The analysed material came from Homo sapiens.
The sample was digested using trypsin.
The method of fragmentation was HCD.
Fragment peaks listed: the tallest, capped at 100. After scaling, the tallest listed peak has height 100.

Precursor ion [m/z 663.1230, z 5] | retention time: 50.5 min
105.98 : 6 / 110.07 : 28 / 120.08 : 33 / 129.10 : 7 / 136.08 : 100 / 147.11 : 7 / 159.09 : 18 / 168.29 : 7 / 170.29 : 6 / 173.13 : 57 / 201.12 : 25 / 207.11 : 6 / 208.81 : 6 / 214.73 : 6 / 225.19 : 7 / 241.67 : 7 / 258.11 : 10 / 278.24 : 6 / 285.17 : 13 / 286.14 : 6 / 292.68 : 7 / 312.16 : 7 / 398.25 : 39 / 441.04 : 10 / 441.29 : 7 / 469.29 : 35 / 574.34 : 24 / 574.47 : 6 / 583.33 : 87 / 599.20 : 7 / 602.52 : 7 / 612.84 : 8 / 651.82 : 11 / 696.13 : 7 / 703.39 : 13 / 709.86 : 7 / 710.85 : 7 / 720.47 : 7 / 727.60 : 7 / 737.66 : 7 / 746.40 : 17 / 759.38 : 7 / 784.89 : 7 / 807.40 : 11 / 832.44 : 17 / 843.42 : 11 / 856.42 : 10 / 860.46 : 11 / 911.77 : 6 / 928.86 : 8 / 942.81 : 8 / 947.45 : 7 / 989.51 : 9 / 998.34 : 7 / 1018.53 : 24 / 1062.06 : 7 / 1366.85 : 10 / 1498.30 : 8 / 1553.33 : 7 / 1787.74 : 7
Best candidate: RQLANYNFDFRSWPVDFHWEEPSSRK - 90%
Modified residues: none
Formula: C152H211N43O42
Mass error: +2.7 ppm
Bonds covered: 12 of 25
Neutral mass: 3310.579 Da
Ion assignments: 147.11 (y1); 574.34 (y5); 703.39 (y6); 832.44 (y7); 651.82 (y10^2); 807.40 (y13^2); 285.17 (b2); 398.25 (b3); 469.29 (b4); 583.33 (b5); 746.40 (b6); 860.46 (b7); 129.10 (y1-18); 843.42 (b7-17); 989.51 (b8-18); 441.29 (a4); 312.16 (int(PVD)); 110.07 (immonium H); 120.08 (immonium F); 136.08 (immonium Y); 159.09 (immonium W)